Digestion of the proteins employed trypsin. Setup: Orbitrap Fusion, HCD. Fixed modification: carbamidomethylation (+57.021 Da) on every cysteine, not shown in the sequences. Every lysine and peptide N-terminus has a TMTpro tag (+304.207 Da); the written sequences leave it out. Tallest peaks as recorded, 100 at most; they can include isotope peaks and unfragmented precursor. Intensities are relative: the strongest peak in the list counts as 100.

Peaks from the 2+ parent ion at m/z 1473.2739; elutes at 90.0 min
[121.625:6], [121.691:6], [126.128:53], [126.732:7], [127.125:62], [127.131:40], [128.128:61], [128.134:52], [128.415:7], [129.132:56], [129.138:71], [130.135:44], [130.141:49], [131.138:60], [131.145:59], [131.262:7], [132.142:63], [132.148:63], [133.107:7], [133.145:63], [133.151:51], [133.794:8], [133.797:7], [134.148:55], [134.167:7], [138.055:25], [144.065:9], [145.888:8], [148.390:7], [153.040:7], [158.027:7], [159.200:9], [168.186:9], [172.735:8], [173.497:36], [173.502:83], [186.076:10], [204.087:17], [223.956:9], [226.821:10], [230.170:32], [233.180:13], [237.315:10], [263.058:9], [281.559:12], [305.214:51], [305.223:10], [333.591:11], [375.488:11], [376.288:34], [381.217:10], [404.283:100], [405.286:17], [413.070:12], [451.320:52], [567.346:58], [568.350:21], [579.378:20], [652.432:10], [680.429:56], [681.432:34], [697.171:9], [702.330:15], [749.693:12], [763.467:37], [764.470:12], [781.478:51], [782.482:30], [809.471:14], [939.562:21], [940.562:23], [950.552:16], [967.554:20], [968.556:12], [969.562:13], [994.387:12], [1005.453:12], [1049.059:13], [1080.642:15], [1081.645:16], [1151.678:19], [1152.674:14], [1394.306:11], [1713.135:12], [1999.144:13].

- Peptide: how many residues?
  Number of residues: 20.

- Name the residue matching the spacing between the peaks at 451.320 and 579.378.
  With a residue mass of 128.059, glutamine (Q) matches the gap of 128.058.

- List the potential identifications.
  #1 VYLTWLAPSEEDQATQETQK (0.99)

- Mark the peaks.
  - 126.128: reporter
- 127.125: reporter
- 127.131: reporter
- 128.128: reporter
- 128.134: reporter
- 129.132: reporter
- 129.138: reporter
- 130.135: reporter
- 130.141: reporter
- 131.138: reporter
- 131.145: reporter
- 132.142: reporter
- 132.148: reporter
- 133.145: reporter
- 133.151: reporter
- 134.148: reporter
- 305.214: cleaved tag
- 376.288: a1
- 404.283: b1
- 405.286: b1 isotope
- 451.320: y1
- 567.346: b2
- 568.350: b2 isotope
- 579.378: y2
- 652.432: a3
- 680.429: b3
- 681.432: b3 isotope
- 763.467: b4-H2O
- 764.470: b4-H2O isotope
- 781.478: b4
- 782.482: b4 isotope
- 809.471: y4
- 939.562: a5
- 940.562: a5 isotope
- 967.554: b5
- 968.556: b5 isotope
- 969.562: b5 2nd isotope
- 1080.642: b6
- 1081.645: b6 isotope
- 1151.678: b7
- 1152.674: b7 isotope

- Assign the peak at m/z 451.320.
  Ion y1 is the peak at m/z 451.320: the last residue (K), charge 1+.

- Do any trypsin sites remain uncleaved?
  No, none.